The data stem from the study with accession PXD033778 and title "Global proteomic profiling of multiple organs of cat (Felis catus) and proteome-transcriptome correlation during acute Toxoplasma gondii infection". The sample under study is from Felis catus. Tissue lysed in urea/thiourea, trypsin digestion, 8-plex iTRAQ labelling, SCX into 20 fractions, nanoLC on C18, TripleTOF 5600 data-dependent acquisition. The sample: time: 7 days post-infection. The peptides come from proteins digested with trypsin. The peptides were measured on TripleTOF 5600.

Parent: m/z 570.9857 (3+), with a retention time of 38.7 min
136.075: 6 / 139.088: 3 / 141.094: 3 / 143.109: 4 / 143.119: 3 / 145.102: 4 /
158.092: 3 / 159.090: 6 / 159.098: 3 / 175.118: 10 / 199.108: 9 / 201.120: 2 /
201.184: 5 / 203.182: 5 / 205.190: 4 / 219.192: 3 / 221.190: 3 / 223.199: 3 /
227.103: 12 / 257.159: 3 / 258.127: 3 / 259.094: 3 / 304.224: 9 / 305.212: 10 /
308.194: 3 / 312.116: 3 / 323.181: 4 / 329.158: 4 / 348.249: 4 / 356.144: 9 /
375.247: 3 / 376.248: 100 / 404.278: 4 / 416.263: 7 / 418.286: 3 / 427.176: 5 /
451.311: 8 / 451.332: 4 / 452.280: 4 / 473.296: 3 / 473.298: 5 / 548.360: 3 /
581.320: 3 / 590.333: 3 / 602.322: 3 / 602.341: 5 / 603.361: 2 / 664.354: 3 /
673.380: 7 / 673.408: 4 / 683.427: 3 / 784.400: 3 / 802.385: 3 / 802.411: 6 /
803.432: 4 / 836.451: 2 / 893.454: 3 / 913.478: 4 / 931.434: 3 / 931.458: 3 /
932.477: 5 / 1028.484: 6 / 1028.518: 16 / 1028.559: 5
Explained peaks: [(175.118, "y1 +R"), (416.263, "y4 +AAV"), (602.341, "y5 +W"), (673.380, "y6 +A"), (802.411, "y7 +E"), (931.458, "y8 +E"), (1028.518, "y9 +P"), (376.248, "b1 +[+304.2054]-A"), (473.298, "b2 +P"), (683.427, "b4 +PL"), (158.092, "y1-NH3"), (257.159, "y2-NH3"), (784.400, "y7-H2O"), (348.249, "a1"), (199.108, "internal-PE-CO"), (227.103, "internal-PE"), (259.094, "internal-EE"), (308.194, "internal-PPL"), (329.158, "internal-AWA"), (356.144, "internal-PEE"), (159.090, "W immonium"), (305.212, "intact tag")]
Interpretation: [+304.2054]-APPLPEEAWAAVR
ID confidence: 0.99
Lower-ranked matches: none found
Theoretical neutral mass: 1709.9408 Da
Intensity explained: 59%
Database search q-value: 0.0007
Protein's organism: Felis catus
Neutral mass: 1709.935 Da
Order taken from the database: P3-L4, A10-V12